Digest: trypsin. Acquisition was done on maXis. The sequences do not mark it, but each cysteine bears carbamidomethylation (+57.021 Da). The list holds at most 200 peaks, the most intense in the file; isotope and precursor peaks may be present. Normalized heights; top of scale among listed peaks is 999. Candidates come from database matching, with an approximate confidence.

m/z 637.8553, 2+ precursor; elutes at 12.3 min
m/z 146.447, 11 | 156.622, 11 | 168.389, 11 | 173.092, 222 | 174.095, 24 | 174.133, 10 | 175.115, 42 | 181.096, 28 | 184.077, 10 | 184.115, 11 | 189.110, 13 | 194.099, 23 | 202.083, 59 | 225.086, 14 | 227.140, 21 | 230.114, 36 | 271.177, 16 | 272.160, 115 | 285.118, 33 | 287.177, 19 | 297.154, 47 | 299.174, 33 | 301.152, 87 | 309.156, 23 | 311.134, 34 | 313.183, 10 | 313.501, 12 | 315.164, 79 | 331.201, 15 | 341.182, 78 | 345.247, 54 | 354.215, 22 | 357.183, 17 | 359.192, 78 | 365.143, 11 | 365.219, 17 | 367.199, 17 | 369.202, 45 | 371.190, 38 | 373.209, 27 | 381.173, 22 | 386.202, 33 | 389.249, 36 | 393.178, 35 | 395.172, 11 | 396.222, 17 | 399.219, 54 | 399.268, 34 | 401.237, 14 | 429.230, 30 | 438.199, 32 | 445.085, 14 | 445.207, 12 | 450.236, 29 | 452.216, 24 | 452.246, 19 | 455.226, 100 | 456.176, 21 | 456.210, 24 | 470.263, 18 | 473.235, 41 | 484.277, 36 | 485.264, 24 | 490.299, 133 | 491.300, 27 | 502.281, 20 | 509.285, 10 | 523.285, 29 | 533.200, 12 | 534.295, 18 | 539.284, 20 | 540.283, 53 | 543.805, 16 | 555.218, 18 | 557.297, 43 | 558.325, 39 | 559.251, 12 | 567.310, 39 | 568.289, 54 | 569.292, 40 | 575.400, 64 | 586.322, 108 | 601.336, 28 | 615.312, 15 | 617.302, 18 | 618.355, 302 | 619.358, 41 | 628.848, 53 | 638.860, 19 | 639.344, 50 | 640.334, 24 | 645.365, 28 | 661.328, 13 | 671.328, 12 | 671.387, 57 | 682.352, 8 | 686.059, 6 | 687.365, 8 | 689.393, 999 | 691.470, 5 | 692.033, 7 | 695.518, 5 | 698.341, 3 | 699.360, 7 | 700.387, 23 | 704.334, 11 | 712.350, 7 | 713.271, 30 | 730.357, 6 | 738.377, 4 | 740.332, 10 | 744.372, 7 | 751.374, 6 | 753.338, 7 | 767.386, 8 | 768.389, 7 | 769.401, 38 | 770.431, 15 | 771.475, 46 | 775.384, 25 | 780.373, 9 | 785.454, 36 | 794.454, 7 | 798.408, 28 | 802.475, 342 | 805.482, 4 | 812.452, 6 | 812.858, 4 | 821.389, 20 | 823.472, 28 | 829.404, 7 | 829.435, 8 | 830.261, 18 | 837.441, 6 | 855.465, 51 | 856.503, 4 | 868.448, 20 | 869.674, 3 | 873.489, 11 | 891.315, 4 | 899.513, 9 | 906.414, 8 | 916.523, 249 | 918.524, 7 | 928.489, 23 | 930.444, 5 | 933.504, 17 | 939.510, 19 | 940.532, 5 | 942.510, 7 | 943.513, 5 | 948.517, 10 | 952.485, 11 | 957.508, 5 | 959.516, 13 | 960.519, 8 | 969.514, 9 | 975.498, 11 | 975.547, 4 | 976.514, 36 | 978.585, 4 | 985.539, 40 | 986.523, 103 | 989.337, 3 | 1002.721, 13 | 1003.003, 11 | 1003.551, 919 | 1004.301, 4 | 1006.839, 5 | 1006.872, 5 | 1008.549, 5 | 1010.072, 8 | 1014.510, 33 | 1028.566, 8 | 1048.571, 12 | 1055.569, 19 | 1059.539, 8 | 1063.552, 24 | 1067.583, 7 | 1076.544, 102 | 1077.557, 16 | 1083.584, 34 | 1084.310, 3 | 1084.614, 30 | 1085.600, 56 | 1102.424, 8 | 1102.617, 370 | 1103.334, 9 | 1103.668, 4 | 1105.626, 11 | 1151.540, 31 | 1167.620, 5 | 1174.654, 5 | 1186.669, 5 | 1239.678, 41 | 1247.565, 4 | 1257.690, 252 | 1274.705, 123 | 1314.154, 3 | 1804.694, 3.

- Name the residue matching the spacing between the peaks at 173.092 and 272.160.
  Here the gap is 99.068, a match for valine (V) with its residue mass of 99.068.

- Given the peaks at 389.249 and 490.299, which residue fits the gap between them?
  Taking the difference yields 101.050, in agreement with threonine (T), residue mass 101.048.

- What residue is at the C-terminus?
  Arginine [R].

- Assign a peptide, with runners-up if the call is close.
  TAVSNLAQTTLR [99%]

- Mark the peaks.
  389.25 y3 | 490.30 y4 | 618.36 y5 | 689.39 y6 | 802.48 y7 | 916.52 y8 | 1003.55 y9 | 502.28 y9++ | 1102.62 y10 | 173.09 b2 | 272.16 b3 | 359.19 b4 | 473.24 b5 | 586.32 b6 | 271.18 y2-NH3 | 601.34 y5-NH3 | 671.39 y6-H2O | 785.45 y7-NH3 | 985.54 y9-H2O | 986.52 y9-NH3 | 1084.61 y10-H2O | 1085.60 y10-NH3 | 341.18 b4-H2O | 455.23 b5-H2O | 456.21 b5-NH3 | 640.33 b7-NH3 | 868.45 b9-H2O | 558.33 a6 | 628.85 precursor-H2O++ | 1274.71 precursor | 202.08 internal-SN | 230.11 internal-QT | 297.15 internal-SNL-H2O | 301.15 internal-VSN | 315.16 internal-SNL | 386.20 internal-SNLA | 174.10 b2 isotope | 491.30 y4 isotope | 619.36 y5 isotope